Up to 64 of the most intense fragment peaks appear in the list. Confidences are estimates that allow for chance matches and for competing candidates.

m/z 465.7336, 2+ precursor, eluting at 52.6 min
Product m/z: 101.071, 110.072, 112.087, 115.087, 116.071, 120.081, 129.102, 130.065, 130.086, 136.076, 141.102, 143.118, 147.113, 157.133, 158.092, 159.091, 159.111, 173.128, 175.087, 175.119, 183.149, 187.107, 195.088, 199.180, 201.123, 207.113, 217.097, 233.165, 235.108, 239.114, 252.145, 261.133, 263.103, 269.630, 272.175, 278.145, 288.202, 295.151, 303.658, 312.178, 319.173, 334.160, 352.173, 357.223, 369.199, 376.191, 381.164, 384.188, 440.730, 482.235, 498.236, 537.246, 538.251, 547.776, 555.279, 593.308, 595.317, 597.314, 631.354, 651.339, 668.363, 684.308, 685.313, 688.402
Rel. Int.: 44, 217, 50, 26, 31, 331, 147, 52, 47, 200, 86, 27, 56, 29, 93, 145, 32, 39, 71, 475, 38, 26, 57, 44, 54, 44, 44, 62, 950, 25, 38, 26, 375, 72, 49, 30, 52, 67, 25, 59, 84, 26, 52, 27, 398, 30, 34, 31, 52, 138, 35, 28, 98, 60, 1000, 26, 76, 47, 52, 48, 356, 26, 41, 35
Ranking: {"DFIWGHR": 0.98}
PTMs: none; Calculated mass: 929.4508 Da; Precursor mass error: +2.0 ppm; Matched intensity: 69%; Bonds covered: 5 of 6; From protein: GDP-fucose protein O-fucosyltransferase 2 (POFUT2, Q9Y2G5); Measured neutral mass: 929.453 Da
Matched peaks: imm. H = 110.072, imm. R-NH3 = 112.087, imm. F = 120.081, y(1)-NH3 = 158.092, imm. W = 159.091, y(1) = 175.119, internal GH = 195.088, a(2) = 235.108, b(2) = 263.103, y(4)-NH3^2 = 269.630, y(4)^2 = 278.145, y(2)-NH3 = 295.151, y(2) = 312.178, y(3)-NH3 = 352.173, y(3) = 369.199, b(3) = 376.191, y(4)-NH3 = 538.251, y(4) = 555.279, y(5)-NH3 = 651.339, y(5) = 668.363
Likely co-fragmented peptide: VGDHQFLLYSGR [z=3] - y(3) = 319.173, y(4) = 482.235, y(5) = 595.317, b(6) = 684.308

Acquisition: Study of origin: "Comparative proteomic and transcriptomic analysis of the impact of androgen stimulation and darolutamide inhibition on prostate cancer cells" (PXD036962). Sample species: Homo sapiens. The sample: strain: VCaP; material: prostate cancer cell line. Proteolysis was carried out with trypsin. Instrument and fragmentation method: Q Exactive Plus, HCD.